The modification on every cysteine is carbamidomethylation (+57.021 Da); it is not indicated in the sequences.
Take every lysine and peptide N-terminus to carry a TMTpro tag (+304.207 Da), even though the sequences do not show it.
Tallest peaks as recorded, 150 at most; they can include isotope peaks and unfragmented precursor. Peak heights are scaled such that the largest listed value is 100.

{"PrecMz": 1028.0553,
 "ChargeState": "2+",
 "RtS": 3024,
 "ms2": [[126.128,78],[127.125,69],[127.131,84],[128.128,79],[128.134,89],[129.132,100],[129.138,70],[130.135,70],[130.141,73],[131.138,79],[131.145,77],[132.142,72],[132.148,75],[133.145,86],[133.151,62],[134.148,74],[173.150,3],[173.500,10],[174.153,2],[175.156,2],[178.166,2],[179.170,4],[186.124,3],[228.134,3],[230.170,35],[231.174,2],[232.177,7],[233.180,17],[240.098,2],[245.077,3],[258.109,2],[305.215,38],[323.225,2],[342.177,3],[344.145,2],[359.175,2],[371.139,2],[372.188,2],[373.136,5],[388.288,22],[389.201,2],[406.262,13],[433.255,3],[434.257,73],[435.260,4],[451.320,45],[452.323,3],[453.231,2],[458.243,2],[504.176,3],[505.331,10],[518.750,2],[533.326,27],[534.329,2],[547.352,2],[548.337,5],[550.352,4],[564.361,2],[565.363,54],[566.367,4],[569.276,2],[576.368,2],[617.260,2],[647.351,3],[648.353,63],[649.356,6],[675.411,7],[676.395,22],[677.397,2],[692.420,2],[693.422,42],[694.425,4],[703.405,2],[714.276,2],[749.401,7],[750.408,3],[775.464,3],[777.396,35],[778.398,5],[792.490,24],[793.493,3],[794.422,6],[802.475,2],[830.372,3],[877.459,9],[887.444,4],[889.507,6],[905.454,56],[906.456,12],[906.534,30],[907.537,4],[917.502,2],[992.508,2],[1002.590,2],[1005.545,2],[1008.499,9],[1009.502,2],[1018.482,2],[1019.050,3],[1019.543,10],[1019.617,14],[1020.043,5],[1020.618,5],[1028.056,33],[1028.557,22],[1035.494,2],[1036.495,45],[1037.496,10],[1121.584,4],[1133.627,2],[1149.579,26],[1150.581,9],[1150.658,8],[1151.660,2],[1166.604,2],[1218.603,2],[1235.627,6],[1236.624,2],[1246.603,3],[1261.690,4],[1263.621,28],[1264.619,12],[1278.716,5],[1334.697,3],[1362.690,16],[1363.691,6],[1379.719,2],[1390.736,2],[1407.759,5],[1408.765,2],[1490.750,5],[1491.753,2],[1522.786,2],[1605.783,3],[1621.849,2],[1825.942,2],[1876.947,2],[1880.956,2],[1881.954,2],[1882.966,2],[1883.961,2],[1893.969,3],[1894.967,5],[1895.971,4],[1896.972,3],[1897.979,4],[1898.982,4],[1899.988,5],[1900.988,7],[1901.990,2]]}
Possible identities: {"EVDEQMLNVQNK": "99%"}
Mods: only the fixed ones
Chemical formula: C75[13C]14H149N19[15N]4O29S
Calculated monoisotopic mass: 2054.0963 Da
Precursor error: -0.1 ppm
Intensity explained: 91%
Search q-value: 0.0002
Neutral mass: 2054.096 Da
Order not shown by the fragments: none
Peaks accounted for:
reporter ion 129.132
reporter ion 128.134
reporter ion 133.145
reporter ion 127.131
reporter ion 131.138
reporter ion 128.128
reporter ion 126.128
reporter ion 131.145
reporter ion 132.148
reporter ion 134.148
reporter ion 130.141
b1 434.257
reporter ion 132.142
reporter ion 129.138
reporter ion 130.135
reporter ion 127.125
b3 648.353
reporter ion 133.151
b5 905.454
y2 565.363
b6 1036.495
y1 451.320
y3 693.422
intact tag 305.215
b4 777.396
prec^2 1028.056
y5 906.534
b8 1263.621
b2 533.326
b7 1149.579
y4 792.490
y3-17 676.395
prec^2 13C 1028.557
b9 1362.690
y6 1019.617
a1 406.262
b5 13C 906.456
b8 13C 1264.619
prec-17^2 1019.543
b6 13C 1037.496
a2 505.331
a6 1008.499
a5 877.459
b7 13C 1150.581
y7 1150.658
a4 749.401
y3-18 675.411
b3 13C 649.356
b9 13C 1363.691
y5-17 889.507
a8 1235.627
y2-17 548.337
b10 1490.750
int(DEQ) 373.136
prec-17^2 13C 1020.043
y9 1407.759
b4 13C 778.398
y6 13C 1020.618
y8 1278.716
y5 13C 907.537
y3 13C 694.425
a7 1121.584
b1 13C 435.260
y2 13C 566.367
b5-18 887.444
y8-17 1261.690
prec-18^2 1019.050
y4 13C 793.493
a9 1334.697
int(LN) 228.134
y1 13C 452.323
a4 13C 750.408
int(DE) 245.077
int(DEQM) 504.176
y4-17 775.464
int(NVQ) 342.177
b8-17 1246.603
y6-17 1002.590
b2 13C 534.329
b6-18 1018.482
y3-17 13C 677.397
y9-17 1390.736
int(MLN) 359.175
y11 1621.849
b10 13C 1491.753
y7 13C 1151.660
y10 1522.786
y9 13C 1408.765
y2-18 547.352
a6 13C 1009.502
a8 13C 1236.624
y7-17 1133.627
int(EQ-18) 240.098
int(EQ) 258.109
int(VDE) 344.145
int(MLNV) 458.243

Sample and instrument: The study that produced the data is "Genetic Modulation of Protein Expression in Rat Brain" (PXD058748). Origin (species): Rattus norvegicus. Protein digestion was performed with trypsin. Instrument = Orbitrap Fusion; fragmentation = HCD.